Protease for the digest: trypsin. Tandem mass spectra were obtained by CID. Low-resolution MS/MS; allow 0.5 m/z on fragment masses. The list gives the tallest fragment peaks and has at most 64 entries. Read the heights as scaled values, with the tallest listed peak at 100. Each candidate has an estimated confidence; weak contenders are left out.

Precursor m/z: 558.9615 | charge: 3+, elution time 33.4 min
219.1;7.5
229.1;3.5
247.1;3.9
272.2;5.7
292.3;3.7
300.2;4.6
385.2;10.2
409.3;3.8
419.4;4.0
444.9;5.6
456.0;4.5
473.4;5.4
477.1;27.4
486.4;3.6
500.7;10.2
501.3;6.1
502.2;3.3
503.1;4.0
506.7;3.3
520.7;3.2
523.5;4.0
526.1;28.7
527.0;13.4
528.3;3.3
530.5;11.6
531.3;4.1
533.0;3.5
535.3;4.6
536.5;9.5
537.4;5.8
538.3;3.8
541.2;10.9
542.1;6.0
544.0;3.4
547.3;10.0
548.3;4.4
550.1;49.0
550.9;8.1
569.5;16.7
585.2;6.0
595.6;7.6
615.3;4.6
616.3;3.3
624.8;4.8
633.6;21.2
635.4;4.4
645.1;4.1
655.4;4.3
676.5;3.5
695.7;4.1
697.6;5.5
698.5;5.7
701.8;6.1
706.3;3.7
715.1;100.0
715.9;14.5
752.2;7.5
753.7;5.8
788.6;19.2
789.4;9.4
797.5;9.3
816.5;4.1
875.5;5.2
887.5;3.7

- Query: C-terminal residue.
  R = arginine.

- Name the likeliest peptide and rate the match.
  VFYQHNRDEVIVR - 0.99

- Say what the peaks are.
  219.1: a2 | 247.1: b2 | 477.1: y11^3 | 486.4: y4 | 500.7: y8^2 | 526.1: y12^3 | 530.5: b8^2 | 569.5: y9^2 | 615.3: y5 | 633.6: y10^2 | 715.1: y11^2 | 788.6: y12^2